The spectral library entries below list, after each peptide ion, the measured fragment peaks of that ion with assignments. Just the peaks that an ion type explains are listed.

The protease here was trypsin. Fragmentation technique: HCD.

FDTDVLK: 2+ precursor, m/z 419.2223
120.081[999] = F immonium
129.102[53] = y1-H2O
130.086[42] = y1-NH3
147.113[94] = y1
199.071[12] = internal DT-H2O
217.082[40] = internal DT
235.108[87] = a2
242.187[17] = y2-H2O
260.197[118] = y2
263.103[50] = b2
314.099[39] = internal DTD-H2O
316.150[74] = internal TDV
332.109[112] = internal DTD
359.265[47] = y3
431.177[73] = internal DTDV
474.292[26] = y4
479.177[13] = b4
575.340[119] = y5
672.356[39] = y6-H2O
690.367[170] = y6
Confidence: 99%

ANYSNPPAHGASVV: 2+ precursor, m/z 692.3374
110.071[86] = H immonium
118.086[54] = y1
136.076[382] = Y immonium
158.093[45] = a2
169.061[133] = b2-NH3
186.087[510] = b2
251.104[51] = internal YS
278.113[49] = internal NY
347.135[66] = internal NYS-H2O
349.152[108] = b3
365.147[44] = internal NYS
403.210[76] = internal PPAH
418.173[47] = b4-H2O
531.268[99] = internal PPAHGA
569.303[101] = y6
737.395[144] = y8
816.438[73] = y9-H2O
834.448[999] = y9
948.489[91] = y10
1035.522[76] = y11
Confidence: 99%